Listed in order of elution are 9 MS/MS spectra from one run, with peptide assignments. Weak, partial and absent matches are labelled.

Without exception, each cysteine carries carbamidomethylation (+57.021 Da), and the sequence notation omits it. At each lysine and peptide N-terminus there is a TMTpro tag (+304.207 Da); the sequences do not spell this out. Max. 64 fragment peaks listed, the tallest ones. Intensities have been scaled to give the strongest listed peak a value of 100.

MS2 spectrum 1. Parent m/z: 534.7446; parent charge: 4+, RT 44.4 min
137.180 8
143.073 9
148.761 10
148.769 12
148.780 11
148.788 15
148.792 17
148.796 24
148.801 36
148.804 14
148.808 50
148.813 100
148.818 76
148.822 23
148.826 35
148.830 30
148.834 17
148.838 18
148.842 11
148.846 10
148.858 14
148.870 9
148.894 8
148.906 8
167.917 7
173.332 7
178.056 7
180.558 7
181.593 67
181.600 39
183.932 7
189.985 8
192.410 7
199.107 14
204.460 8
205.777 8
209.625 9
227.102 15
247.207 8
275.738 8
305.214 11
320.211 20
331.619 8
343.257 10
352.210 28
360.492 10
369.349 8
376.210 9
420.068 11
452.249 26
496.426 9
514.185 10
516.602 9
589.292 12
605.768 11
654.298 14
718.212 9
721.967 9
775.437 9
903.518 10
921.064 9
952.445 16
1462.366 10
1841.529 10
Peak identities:
| m/z | ion |
|---|---|
| 589.292 | y5 |
| 952.445 | y8 |
| 605.768 | y10++ |
| 654.298 | y11++ |
| 452.249 | b1 |
| 305.214 | intact tag |
Proposed peptide: M(ox)PS(ph)IPEEPEHGDLER (fairly high)

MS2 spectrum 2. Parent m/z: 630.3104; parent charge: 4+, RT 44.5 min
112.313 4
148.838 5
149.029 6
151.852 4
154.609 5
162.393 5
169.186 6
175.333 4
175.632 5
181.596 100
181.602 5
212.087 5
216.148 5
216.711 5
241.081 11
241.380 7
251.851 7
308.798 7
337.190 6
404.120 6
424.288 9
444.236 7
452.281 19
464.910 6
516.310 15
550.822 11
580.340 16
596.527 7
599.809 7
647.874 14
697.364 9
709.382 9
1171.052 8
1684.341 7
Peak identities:
| m/z | ion |
|---|---|
| 516.310 | y6++ |
| 599.809 | y7++ |
| 464.910 | y9+++ |
| 452.281 | b1 |
| 580.340 | b2 |
| 709.382 | b3 |
| 550.822 | y7-H3PO4++ |
| 647.874 | y9-H3PO4++ |
| 424.288 | a1 |
Proposed peptide: FQEQECPPS(ph)PEPTRK (fairly high)

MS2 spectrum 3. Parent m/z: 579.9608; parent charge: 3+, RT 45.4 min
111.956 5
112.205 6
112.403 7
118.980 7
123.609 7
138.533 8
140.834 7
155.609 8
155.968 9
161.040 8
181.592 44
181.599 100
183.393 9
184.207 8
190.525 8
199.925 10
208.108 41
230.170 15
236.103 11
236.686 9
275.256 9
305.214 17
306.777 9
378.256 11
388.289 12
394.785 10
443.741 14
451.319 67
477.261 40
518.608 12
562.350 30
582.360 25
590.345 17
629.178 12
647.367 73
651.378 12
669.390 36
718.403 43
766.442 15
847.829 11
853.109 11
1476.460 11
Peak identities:
| m/z | ion |
|---|---|
| 451.319 | y1 |
| 582.360 | y2 |
| 669.390 | y3 |
| 766.442 | y4 |
| 477.261 | b2 |
| 590.345 | b3 |
| 647.367 | b4 |
| 718.403 | b5 |
| 651.378 | y3-H2O |
| 562.350 | a3 |
| 305.214 | intact tag |
Proposed peptide: GDLGASS(ph)PSMK (fairly high); or GDLGAS(ph)SPSMK (very low)

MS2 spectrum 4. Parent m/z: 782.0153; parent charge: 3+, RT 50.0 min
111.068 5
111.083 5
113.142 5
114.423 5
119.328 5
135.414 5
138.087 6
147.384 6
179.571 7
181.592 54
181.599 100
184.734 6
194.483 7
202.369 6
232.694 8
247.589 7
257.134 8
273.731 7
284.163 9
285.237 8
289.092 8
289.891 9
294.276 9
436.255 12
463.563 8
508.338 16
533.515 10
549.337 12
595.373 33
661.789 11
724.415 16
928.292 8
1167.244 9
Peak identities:
| m/z | ion |
|---|---|
| 508.338 | y2 |
| 595.373 | y3 |
| 724.415 | y4 |
| 436.255 | b1 |
| 549.337 | b2 |
Proposed peptide: MIT(ph)DTDDEDEAESGK (low); or MITDT(ph)DDEDEAESGK (very low)

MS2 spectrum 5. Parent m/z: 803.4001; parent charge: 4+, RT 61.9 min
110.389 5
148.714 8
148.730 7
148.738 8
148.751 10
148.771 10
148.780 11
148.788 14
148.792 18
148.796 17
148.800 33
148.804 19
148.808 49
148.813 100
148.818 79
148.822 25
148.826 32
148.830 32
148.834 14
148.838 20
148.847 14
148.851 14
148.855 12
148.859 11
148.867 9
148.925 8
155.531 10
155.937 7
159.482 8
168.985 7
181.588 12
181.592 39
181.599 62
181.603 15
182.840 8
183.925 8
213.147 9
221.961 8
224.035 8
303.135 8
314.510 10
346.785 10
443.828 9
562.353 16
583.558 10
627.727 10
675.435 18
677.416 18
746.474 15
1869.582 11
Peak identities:
| m/z | ion |
|---|---|
| 677.416 | y3 |
| 562.353 | b3 |
| 675.435 | b4 |
| 746.474 | b5 |
Proposed peptide: VSALAGPS(ph)SDDENEEESKPEK (very low); or VSALAGPSSDDENEEES(ph)KPEK (very low); or VSALAGPSS(ph)DDENEEESKPEK (very low)

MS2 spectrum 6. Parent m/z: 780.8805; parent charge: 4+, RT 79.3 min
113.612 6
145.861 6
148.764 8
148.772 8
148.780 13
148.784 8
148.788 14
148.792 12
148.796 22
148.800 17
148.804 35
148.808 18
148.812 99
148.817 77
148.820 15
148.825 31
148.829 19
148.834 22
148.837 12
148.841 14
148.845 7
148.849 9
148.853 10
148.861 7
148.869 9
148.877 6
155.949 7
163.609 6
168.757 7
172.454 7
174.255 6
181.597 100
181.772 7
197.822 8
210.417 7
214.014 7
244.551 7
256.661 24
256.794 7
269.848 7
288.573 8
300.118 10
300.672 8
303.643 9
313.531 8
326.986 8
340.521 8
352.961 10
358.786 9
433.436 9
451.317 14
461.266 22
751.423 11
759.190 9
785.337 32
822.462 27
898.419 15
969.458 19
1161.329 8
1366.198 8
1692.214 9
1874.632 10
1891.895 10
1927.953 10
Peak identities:
| m/z | ion |
|---|---|
| 451.317 | y1 |
| 751.423 | y4 |
| 822.462 | y5 |
| 461.266 | y6++ |
| 785.337 | b4 |
| 898.419 | b5 |
| 969.458 | b6 |
Proposed peptide: SS(ph)PEIAPSDVTDESEAVTVAGNEK (fairly high); or S(ph)SPEIAPSDVTDESEAVTVAGNEK (very low)

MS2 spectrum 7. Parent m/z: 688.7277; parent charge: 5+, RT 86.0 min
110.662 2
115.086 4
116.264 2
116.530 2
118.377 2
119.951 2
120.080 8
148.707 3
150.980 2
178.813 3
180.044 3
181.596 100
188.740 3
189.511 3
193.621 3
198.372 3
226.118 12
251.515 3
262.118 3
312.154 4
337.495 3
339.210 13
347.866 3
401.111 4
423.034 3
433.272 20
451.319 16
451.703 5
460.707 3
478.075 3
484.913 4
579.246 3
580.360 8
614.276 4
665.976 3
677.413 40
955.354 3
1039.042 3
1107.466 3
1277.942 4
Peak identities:
| m/z | ion |
|---|---|
| 451.319 | y1 |
| 580.360 | y2 |
| 677.413 | y3 |
| 339.210 | y3++ |
| 433.272 | b1 |
| 312.154 | internal-PVD |
| 120.080 | immonium F |
Proposed peptide: QSSM(ox)DSEGNFNPQPVDTS(ph)NITIPEK (very low); or QSSM(ox)DS(ph)EGNFNPQPVDTSNITIPEK (very low); or QSSM(ox)DSEGNFNPQPVDTSNIT(ph)IPEK (very low); or QSSM(ox)DSEGNFNPQPVDT(ph)SNITIPEK (very low)

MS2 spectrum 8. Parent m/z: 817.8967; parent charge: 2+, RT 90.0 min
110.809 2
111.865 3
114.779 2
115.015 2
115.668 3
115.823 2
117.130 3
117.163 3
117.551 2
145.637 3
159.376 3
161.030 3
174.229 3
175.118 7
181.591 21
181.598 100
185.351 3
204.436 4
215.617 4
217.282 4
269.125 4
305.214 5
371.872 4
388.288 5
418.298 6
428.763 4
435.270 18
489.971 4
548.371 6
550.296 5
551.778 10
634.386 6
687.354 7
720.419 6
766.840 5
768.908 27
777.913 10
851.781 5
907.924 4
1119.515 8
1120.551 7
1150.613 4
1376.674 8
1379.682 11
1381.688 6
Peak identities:
| m/z | ion |
|---|---|
| 175.118 | y1 |
| 435.270 | y3 |
| 550.296 | y4 |
| 687.354 | y5 |
| 418.298 | b1 |
| 1119.515 | y9-H3PO4 |
| 634.386 | b3-H3PO4 |
| 551.778 | b7-H3PO4++ |
| 768.908 | parent-H3PO4++ |
| 305.214 | intact tag |
Proposed peptide: IFS(ph)SEHDIFR (fairly high); or IFSS(ph)EHDIFR (very low)

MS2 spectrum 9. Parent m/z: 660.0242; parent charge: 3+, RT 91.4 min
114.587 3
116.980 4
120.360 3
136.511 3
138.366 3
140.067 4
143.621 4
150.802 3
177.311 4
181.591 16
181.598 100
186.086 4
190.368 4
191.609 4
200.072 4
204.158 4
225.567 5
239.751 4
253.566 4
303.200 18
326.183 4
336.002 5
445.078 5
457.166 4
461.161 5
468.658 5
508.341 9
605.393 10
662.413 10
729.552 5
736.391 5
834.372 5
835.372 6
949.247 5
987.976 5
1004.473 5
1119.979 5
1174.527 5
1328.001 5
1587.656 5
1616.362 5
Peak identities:
| m/z | ion |
|---|---|
| 508.341 | y2 |
| 605.393 | y3 |
| 303.200 | y3++ |
| 662.413 | y4 |
| 834.372 | b5 |
| 1004.473 | b7 |
| 736.391 | b5-H3PO4 |
Proposed peptide: SFT(ph)GGLGQLAGPGK (low); or S(ph)FTGGLGQLAGPGK (very low)

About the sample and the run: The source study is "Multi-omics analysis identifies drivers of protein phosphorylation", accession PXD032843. This one is from Mus musculus. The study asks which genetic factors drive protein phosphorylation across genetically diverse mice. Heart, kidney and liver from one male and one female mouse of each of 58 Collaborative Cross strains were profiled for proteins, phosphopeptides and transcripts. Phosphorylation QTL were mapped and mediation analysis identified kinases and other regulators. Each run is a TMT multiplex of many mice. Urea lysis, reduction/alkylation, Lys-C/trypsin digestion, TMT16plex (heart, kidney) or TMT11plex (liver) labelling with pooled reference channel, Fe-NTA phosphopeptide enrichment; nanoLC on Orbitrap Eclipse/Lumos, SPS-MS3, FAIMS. Sample details: strain: Collaborative Cross strains (mixed in multiplex); material: heart; treatment: fasted 6 hours; extract: Fe-NTA phosphopeptide enrichment; multiplexed samples: male and female mice of 58 Collaborative Cross strains plus pooled reference. Proteins were digested with trypsin. The spectra were recorded with HCD fragmentation.